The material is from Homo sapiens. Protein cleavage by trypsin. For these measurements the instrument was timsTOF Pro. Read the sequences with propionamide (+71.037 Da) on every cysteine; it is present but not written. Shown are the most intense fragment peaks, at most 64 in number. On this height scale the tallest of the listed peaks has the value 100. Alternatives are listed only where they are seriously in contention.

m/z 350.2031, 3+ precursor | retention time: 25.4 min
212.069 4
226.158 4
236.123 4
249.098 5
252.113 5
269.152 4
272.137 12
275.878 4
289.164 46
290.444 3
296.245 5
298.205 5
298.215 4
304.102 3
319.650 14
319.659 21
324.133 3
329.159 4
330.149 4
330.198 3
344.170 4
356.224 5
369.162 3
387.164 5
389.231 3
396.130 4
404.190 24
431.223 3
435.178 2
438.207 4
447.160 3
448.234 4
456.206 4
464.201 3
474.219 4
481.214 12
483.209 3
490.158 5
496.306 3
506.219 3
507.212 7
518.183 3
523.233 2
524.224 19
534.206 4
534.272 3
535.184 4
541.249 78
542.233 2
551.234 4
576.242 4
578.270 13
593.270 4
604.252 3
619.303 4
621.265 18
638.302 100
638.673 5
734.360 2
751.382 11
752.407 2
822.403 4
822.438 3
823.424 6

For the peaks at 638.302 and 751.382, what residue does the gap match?
The observed gap, 113.080, agrees with the residue mass of leucine or isoleucine (L/I), 113.084.

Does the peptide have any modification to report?
No modification to report.

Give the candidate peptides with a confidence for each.
IIALPHDNR - secure, 99%

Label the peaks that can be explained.
272.14 → y2-NH3
289.16 → y2
298.22 → b3
319.65 → y5 2+
387.16 → y3-NH3
404.19 → y3
523.23 → y4-H2O
524.22 → y4-NH3
541.25 → y4
621.27 → y5-NH3
638.30 → y5
734.36 → y6-NH3
751.38 → y6

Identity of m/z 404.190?
The peak at m/z 404.190 is assigned to y3, which represents the last 3 residues (DNR), charge 1+.

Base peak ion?
m/z: 638.302 | Ion: y5 | Description: the last 5 residues (PHDNR), charge 1+

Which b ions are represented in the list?
b3.